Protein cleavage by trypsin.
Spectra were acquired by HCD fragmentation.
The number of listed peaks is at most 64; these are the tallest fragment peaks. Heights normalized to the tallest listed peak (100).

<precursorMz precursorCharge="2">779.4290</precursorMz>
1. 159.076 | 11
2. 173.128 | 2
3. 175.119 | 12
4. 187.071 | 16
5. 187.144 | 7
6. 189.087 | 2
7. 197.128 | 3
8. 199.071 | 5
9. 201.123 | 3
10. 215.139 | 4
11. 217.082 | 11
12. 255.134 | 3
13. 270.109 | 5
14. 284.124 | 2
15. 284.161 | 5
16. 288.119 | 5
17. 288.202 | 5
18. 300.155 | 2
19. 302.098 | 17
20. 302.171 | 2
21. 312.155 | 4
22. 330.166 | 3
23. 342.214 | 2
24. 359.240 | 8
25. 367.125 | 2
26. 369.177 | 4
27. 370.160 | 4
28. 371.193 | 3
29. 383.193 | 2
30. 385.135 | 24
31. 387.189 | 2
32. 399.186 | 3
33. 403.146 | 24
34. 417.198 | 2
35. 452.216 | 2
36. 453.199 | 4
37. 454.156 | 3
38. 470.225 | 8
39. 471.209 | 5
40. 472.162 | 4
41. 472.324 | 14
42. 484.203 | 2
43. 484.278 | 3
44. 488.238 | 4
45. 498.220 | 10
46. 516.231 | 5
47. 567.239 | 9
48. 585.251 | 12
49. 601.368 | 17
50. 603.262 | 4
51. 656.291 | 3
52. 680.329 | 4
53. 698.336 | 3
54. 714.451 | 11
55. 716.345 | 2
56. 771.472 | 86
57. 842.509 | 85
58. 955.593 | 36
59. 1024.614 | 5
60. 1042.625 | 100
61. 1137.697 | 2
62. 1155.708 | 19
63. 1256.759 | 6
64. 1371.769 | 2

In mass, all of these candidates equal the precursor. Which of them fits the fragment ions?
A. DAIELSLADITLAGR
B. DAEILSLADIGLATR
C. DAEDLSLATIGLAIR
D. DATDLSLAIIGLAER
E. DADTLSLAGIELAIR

E
b and y ions with a match: 4 for A, 3 for B, 6 for C, 13 for D and 18 for E.

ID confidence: 99%
Ion assignments: 159.076 a2 | 173.128 internal LS-CO | 175.119 y1 | 187.071 b2 | 187.144 internal TL-CO | 189.087 internal DT-CO | 197.128 internal TL-H2O | 199.071 internal DT-H2O | 201.123 internal LS | 215.139 internal TL | 217.082 internal DT | 270.109 internal ADT-H2O | 284.161 internal TLS-H2O | 288.119 internal ADT | 288.202 y2 | 300.155 internal GIE | 302.098 b3 | 302.171 internal TLS | 312.155 internal DTL-H2O | 330.166 internal DTL | 342.214 y3-NH3 | 359.240 y3 | 371.193 internal AGIE | 385.135 b4-H2O | 403.146 b4 | 417.198 internal DTLS | 472.324 y4 | 488.238 a5 | 498.220 b5-H2O | 516.231 b5 | 585.251 b6-H2O | 601.368 y5 | 603.262 b6 | 698.336 b7-H2O | 714.451 y6 | 716.345 b7 | 771.472 y7 | 842.509 y8 | 955.593 y9 | 1024.614 y10-H2O | 1042.625 y10 | 1137.697 y11-H2O | 1155.708 y11 | 1256.759 y12